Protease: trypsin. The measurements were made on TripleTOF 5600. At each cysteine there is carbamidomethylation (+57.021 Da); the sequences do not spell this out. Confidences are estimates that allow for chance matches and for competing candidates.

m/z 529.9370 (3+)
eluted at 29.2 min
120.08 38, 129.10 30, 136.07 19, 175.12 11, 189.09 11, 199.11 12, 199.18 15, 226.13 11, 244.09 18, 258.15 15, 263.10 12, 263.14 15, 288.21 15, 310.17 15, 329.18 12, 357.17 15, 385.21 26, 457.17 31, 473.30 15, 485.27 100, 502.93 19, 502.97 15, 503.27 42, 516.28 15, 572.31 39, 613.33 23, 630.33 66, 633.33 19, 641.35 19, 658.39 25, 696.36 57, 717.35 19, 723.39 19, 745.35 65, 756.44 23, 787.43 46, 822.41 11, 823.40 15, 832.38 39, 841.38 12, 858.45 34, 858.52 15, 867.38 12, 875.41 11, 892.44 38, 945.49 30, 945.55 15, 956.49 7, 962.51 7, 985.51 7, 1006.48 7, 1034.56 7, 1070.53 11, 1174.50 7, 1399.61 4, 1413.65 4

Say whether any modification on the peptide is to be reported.
No modifications to list.

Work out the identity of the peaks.
175.12 y1 +R
288.21 y2 +I
516.28 y4 +NN
630.33 y5 +N
745.35 y6 +D
892.44 y7 +F
1006.48 y8 +N
485.27 b5
696.36 b7 +PN
875.41 y7-NH3
120.08 immonium F

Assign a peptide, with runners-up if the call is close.
  KGEGLPNFDNNNIR: 0.99

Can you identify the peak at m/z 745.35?
Peak m/z 745.35 -> y6: the last 6 residues (DNNNIR), charge 1+.

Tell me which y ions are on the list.
y1, y2, y4, y5, y6, y7 and y8.

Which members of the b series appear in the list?
b5 and b7.